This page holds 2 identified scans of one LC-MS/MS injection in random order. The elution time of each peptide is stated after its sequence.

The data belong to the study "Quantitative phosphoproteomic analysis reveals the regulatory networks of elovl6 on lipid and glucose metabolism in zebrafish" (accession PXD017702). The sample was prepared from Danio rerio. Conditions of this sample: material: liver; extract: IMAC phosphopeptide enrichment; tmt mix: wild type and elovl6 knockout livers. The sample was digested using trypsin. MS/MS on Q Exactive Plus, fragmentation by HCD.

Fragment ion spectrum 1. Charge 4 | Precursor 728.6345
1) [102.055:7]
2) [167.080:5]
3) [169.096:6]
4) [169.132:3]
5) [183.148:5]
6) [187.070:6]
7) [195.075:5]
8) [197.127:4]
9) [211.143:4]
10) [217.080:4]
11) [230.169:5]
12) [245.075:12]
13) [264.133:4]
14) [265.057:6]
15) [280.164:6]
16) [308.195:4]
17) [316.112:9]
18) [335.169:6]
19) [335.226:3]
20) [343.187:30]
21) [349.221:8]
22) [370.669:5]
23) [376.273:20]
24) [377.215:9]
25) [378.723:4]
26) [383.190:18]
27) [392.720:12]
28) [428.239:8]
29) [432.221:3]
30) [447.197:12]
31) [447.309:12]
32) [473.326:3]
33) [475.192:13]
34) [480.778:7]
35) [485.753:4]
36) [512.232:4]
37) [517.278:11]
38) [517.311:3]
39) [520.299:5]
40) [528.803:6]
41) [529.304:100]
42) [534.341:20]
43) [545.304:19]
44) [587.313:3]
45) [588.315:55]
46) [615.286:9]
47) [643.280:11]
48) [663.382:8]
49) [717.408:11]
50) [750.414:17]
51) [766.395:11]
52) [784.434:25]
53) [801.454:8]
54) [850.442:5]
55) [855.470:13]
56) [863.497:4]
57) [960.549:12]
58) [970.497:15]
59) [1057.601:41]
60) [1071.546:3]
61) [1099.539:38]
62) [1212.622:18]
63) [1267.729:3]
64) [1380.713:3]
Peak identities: immonium E at 102.055, internal-AP at 169.096, internal-PV-CO at 169.132, internal-IP-CO at 183.148, internal-AD at 187.070, internal-PV at 197.127, internal-IP at 211.143, internal-SE at 217.080, cleaved tag at 230.169, internal-DE at 245.075, internal-PS[+79.9663] at 265.057, internal-PLP at 308.195, internal-ADE at 316.112, y1 at 376.273, internal-PVAD at 383.190, y2 at 447.309, internal-PS[+79.9663]PL at 475.192, y7++ at 480.778, internal-PVADE at 512.232, b3 at 517.278, y3-NH3 at 517.311, y8-H2O++ at 520.299, y8++ at 529.304, y3 at 534.341, b4 at 588.315, internal-PAPS[+79.9663]PL at 643.280, y4 at 663.382, y12-H3PO4++ at 717.408, y5 at 750.414, y12++ at 766.395, b6 at 784.434, y14-H3PO4++ at 801.454, y14++ at 850.442, b7 at 855.470, y6 at 863.497, y7 at 960.549, b8 at 970.497, y8 at 1057.601, a9 at 1071.546, b9 at 1099.539, b10 at 1212.622, y10 at 1267.729, b12 at 1380.713
Possible peptides:
- [+229.1629]-SAEAPVADEIPAPS[+79.9663]PLPPLSESAK[+229.1629]	almost certain
Recorded at 47.0 min

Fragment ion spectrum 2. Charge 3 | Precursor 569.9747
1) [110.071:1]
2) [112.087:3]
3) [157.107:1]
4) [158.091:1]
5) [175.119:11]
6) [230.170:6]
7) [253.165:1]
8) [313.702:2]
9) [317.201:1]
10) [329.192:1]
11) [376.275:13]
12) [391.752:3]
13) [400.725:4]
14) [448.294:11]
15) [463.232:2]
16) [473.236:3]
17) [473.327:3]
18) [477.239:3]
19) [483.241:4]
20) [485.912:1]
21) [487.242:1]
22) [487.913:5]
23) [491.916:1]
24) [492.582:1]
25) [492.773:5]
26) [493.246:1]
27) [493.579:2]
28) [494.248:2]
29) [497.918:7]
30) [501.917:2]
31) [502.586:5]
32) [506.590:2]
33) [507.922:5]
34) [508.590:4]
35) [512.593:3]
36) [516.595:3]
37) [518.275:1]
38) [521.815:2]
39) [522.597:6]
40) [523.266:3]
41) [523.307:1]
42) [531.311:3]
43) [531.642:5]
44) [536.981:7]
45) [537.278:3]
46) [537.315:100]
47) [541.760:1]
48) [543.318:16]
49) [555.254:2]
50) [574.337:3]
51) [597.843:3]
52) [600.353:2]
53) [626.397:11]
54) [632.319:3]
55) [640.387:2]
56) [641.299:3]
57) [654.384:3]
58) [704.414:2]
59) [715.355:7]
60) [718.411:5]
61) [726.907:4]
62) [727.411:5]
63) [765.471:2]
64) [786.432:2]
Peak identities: immonium R-NH3 at 112.087, y1-H2O at 157.107, y1-NH3 at 158.091, y1 at 175.119, cleaved tag at 230.170, y5++ at 313.702, b1 at 317.201, y6++ at 391.752, y7++ at 448.294, b7-H3PO4++ at 492.773, b3 at 518.275, precursor-H3PO4+++ at 537.315, b7++ at 541.760, b9-H3PO4++ at 597.843, y5 at 626.397, b4 at 632.319, b10-H3PO4++ at 654.384, b5-H3PO4 at 715.355, b11-H3PO4++ at 718.411, y6-NH3 at 765.471
Possible peptides:
- [+229.1629]-SSNNT[+79.9663]LRPLLQR	almost certain
Recorded at 28.1 min